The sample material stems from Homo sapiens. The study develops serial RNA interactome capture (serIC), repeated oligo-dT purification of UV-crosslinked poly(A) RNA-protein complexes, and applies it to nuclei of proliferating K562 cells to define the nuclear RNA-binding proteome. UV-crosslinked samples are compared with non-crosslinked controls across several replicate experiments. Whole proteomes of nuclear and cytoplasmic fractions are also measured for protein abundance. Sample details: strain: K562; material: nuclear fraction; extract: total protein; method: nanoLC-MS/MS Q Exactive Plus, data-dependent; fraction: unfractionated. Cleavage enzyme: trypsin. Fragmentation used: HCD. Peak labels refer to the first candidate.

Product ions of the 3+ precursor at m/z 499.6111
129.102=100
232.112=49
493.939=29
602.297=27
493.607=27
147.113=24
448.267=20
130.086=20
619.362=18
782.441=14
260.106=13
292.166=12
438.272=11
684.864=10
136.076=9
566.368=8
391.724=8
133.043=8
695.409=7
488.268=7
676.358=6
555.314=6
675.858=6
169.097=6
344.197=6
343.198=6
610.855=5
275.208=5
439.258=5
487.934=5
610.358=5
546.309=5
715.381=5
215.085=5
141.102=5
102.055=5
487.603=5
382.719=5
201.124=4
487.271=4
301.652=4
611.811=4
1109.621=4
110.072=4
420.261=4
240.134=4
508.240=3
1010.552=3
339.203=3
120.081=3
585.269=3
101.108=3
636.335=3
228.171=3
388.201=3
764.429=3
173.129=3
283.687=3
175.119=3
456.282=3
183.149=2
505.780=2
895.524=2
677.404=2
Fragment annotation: {"147.113": "y1+ +K", "275.208": "y2+ +K", "438.272": "y3+ +Y", "566.368": "y4+ +K", "283.687": "y4++", "695.409": "y5+ +E", "782.441": "y6+ +S", "391.724": "y6++", "895.524": "y7+ +L", "448.267": "y7++", "1010.552": "y8+ +D", "505.780": "y8++", "1109.621": "y9+ +V", "555.314": "y9++", "619.362": "y10++ +K", "260.106": "b2+ +C[+57.0215]V", "388.201": "b3+ +K", "487.271": "b4+ +V", "602.297": "b5+ +D", "301.652": "b5++", "715.381": "b6+ +L", "611.811": "b10++", "675.858": "b11++ +K", "129.102": "y1-H2O+", "130.086": "y1-NH3+", "420.261": "y3-H2O+", "677.404": "y5-H2O+", "339.203": "y5-H2O++", "764.429": "y6-H2O+", "382.719": "y6-H2O++", "439.258": "y7-H2O++", "546.309": "y9-H2O++", "610.358": "y10-H2O++", "585.269": "b5-NH3+", "133.043": "a1+", "232.112": "a2+", "493.607": "p-H2O+++", "493.939": "p-NH3+++", "173.129": "internal-LS-CO", "201.124": "internal-LS", "228.171": "internal-VK", "292.166": "internal-KY", "343.198": "internal-KVD", "456.282": "internal-KVDL", "508.240": "internal-SEKY", "101.108": "imm. K", "102.055": "imm. E", "136.076": "imm. Y", "610.855": "y10-H2O++ iso1", "676.358": "b11++ iso1"}
Possible sequences:
1. C[+57.0215]VKVDLSEKYKK (prob. 0.99)
Elemental formula: C66H113N17O20S
Calculated mass: 1495.8069 Da
Error: +3.1 ppm
Intensity explained: 89%
Protein: Matrin-3 (MATR3, P43243)
Location: 563-574
Taxon: Homo sapiens
Residues whose order the peaks leave open: C1-V2